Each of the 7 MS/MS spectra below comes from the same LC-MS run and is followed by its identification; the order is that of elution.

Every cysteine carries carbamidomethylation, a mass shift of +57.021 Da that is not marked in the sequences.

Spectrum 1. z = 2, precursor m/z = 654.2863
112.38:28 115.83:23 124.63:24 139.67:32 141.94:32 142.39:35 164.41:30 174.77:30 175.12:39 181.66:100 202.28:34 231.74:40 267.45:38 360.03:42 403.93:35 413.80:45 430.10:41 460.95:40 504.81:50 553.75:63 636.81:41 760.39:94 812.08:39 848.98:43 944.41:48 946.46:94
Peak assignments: y1 (175.12) | y10^2 (553.75) | y7 (760.39) | y9 (946.46)
Candidates, best first:
* SNCGEGGEDVKR	90%
Modifications: only the fixed ones; Intensity explained: 25%; Species: Mycobacterium tuberculosis; Neutral mass: 1306.558 Da

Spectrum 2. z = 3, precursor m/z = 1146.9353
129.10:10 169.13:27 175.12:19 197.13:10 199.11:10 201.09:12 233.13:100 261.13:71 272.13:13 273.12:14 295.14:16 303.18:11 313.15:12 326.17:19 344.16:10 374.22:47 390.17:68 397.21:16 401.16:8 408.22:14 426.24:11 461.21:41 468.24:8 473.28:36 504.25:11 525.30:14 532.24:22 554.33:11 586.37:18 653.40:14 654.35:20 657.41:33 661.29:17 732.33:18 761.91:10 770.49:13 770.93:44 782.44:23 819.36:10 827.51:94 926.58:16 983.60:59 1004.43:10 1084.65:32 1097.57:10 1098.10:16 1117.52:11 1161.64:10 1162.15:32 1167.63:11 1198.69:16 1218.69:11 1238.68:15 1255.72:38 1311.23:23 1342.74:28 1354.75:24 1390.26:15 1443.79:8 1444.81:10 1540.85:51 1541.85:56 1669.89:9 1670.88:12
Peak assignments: y1 (175.12) | b2-CH4SO (197.13) | int PT (199.11) | int EA (201.09) | a2 (233.13) | b2 (261.13) | int EAA (272.13) | int SGQ (273.12) | y2 (303.18) | int PGGT (313.15) | b3-CH4SO (326.17) | int ASGQ (344.16) | y3 (374.22) | b3 (390.17) | b4-CH4SO (397.21) | int PGGTI (426.24) | b4 (461.21) | y4 (473.28) | a5 (504.25) | int PGGTIV (525.30) | b5 (532.24) | y5 (586.37) | y6 (657.41) | b6 (661.29) | b7 (732.33) | y16-H2O^2 (761.91) | y7 (770.49) | y16^2 (770.93) | b8 (819.36) | y8 (827.51) | y9 (926.58) | y10 (983.60) | b10 (1004.43) | y11 (1084.65) | b11 (1117.52) | y24^2 (1161.64) | y12 (1198.69) | y13-NH3 (1238.68) | y13 (1255.72) | y14 (1342.74) | y15 (1443.79) | y15 13C (1444.81) | y16 (1540.85) | y16 13C (1541.85) | y17 (1669.89) | y17 13C (1670.88)
Candidates, best first:
* M[Oxidation]IEAAEASGQLKPGGTIVEPTSGNTGVGLALVAQR	99%
Modifications: oxidation on M1; Intensity explained: 80%; Species: Mycobacterium tuberculosis; Neutral mass: 3437.784 Da

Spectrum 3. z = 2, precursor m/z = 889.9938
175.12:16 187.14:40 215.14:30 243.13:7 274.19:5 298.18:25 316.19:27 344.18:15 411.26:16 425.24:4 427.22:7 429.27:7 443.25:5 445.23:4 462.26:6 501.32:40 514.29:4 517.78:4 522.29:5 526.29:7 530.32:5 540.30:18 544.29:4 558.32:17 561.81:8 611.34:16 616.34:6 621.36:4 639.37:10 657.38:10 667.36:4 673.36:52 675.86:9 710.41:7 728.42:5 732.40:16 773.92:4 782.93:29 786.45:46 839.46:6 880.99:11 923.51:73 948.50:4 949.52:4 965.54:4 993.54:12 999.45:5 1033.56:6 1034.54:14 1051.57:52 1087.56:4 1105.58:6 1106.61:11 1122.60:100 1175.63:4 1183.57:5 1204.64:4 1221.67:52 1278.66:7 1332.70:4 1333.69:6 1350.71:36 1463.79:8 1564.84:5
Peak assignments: y1 (175.12) | a2 (187.14) | b2 (215.14) | int LE (243.13) | y2 (274.19) | b3-H2O (298.18) | b3 (316.19) | int TLE (344.18) | b4-H2O (411.26) | b4 (429.27) | int TLEV (443.25) | y8^2 (462.26) | y4 (501.32) | y9-NH3^2 (517.78) | y9^2 (526.29) | a5 (530.32) | b5-H2O (540.30) | b5 (558.32) | y10^2 (561.81) | y11^2 (611.34) | y5 (616.34) | b6-H2O (639.37) | b6 (657.38) | y6 (673.36) | y12^2 (675.86) | b7-H2O (710.41) | b7 (728.42) | y13^2 (732.40) | y14-H2O^2 (773.92) | y14^2 (782.93) | y7 (786.45) | y15^2 (839.46) | parent-H2O^2 (880.99) | y8 (923.51) | a9 (965.54) | b9 (993.54) | y9-H2O (1033.56) | y9-NH3 (1034.54) | y9 (1051.57) | y10-NH3 (1105.58) | b10 (1106.61) | y10 (1122.60) | y11-NH3 (1204.64) | y11 (1221.67) | b12 (1278.66) | y12-H2O (1332.70) | y12-NH3 (1333.69) | y12 (1350.71) | y13 (1463.79) | y14 (1564.84)
Candidates, best first:
* TLTLEVAQHLGDNLVR	99%
Modifications: none; Intensity explained: 94%; Species: Mycobacterium tuberculosis; Neutral mass: 1777.973 Da

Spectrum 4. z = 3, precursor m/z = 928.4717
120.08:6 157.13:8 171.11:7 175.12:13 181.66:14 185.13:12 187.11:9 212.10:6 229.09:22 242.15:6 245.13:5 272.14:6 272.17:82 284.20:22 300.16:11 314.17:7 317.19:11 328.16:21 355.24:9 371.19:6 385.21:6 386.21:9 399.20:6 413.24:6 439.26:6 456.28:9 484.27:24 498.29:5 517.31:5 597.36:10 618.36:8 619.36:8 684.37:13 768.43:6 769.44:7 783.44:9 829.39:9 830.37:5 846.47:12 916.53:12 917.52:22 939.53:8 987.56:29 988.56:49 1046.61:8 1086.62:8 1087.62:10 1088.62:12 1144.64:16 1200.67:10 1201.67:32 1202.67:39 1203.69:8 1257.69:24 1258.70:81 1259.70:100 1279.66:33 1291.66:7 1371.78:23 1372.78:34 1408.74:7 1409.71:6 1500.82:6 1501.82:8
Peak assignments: F immonium (120.08) | y1 (175.12) | b2 (229.09) | int VAA (242.15) | y2 (272.17) | b3 (328.16) | int EGVV (385.21) | y6 (684.37) | y7 (783.44) | b8-NH3 (829.39) | y9 (939.53) | y12 (1279.66)
Candidates, best first:
* NNVVAANYPFATIEPNEGVVSLPDPR	90%
Modifications: none; Intensity explained: 22%; Species: Mycobacterium tuberculosis; Neutral mass: 2782.393 Da

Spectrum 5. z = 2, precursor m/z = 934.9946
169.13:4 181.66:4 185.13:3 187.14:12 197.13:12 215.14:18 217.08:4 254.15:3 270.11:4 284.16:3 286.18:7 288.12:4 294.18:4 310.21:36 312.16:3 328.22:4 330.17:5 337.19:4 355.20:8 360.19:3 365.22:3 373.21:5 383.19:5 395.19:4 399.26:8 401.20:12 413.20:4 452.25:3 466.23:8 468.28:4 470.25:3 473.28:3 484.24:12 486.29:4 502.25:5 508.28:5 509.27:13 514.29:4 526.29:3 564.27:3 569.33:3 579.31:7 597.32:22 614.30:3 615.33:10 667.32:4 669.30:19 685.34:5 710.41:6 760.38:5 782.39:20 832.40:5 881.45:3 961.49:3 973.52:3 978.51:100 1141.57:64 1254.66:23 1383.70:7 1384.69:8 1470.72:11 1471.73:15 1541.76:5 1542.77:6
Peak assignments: int IA (185.13) | a2 (187.14) | b2-H2O (197.13) | b2 (215.14) | int SE (217.08) | int ASE-H2O (270.11) | int TIA (286.18) | int ASE (288.12) | y2 (294.18) | b3-H2O (310.21) | int SEI-H2O (312.16) | b3 (328.22) | int SEI (330.17) | int YPV (360.19) | y3 (365.22) | int TIAS (373.21) | b4 (399.26) | int IASE (401.20) | y4 (452.25) | b5-H2O (468.28) | int PVLC (470.25) | int IYPV (473.28) | b5 (486.29) | y5 (509.27) | b6-H2O (597.32) | b6 (615.33) | y6 (669.30) | b7-H2O (710.41) | y7 (782.39) | y8 (881.45) | y9 (978.51) | y10 (1141.57) | y11 (1254.66) | y12 (1383.70) | y12 13C (1384.69) | y13 (1470.72) | y13 13C (1471.73) | y14 (1541.76) | y14 13C (1542.77)
Candidates, best first:
* LTIASEIYPVLCGSAFK	99%
Modifications: only the fixed ones; Intensity explained: 82%; Species: Mycobacterium tuberculosis; Neutral mass: 1867.975 Da

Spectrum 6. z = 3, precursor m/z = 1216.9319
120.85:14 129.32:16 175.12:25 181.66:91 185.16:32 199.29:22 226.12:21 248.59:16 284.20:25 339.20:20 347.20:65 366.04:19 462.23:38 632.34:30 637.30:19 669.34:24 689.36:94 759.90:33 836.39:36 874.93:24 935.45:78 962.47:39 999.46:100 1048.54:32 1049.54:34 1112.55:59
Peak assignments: y1 (175.12) | a2 (185.16) | b3 (284.20) | y3 (347.20) | y4 (462.23) | y6 (632.34) | y7 (689.36) | y8 (836.39) | b19-H2O^2 (874.93) | y9 (999.46) | y10-CH4SO (1048.54) | y10-CH4SO 13C (1049.54) | y10 (1112.55)
Candidates, best first:
* VIAETGAGQHGVATATACALLGLDCVIYM[Oxidation]GGIDTAR	90%
Modifications: oxidation on M29; Intensity explained: 59%; Species: Mycobacterium tuberculosis; Neutral mass: 3647.774 Da

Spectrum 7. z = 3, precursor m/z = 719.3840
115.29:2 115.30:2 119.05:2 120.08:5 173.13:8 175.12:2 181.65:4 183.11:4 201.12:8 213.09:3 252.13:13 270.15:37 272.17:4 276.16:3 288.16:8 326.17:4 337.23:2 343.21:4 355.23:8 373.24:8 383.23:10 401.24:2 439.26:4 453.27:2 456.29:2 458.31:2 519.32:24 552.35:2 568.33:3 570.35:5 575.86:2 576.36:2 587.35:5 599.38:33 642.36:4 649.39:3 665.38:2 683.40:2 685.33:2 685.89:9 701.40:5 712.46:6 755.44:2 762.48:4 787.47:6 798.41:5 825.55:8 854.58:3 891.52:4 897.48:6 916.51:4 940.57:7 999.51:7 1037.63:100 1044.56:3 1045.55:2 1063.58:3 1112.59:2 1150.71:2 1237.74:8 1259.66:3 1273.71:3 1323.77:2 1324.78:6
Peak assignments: F immonium (120.08) | y1 (175.12) | y2 (272.17) | y3 (343.21) | y4 (456.29) | y6 (642.36) | b7 (685.33) | y7 (755.44) | b8 (798.41) | b9 (897.48) | y9 (999.51) | y10 (1112.59) | y11 (1259.66)
Candidates, best first:
* ARDSAPSLVFLDELDALAPR	90%
Modifications: none; Intensity explained: 10%; Species: Mycobacterium tuberculosis; Neutral mass: 2155.130 Da
Another precursor seems to contribute: ISSLPDLLPLLEK (2+, m/z 719.43): b2 (201.12) | y2 (276.16) | b3 (288.16) | b4 (401.24) | y5 (599.38) | y6 (712.46) | y7 (825.55) | y8 (940.57) | y9 (1037.63) | y10 (1150.71) | y11 (1237.74) | y12 (1324.78)

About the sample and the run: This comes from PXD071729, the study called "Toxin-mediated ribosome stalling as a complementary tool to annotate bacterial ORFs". The specimen is from Mycobacterium tuberculosis H37Rv. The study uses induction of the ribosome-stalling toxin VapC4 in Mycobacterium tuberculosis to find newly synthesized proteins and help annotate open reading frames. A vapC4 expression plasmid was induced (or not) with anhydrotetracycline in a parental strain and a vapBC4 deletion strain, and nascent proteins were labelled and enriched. Protein digestion was performed with trypsin. MS used: Orbitrap Eclipse.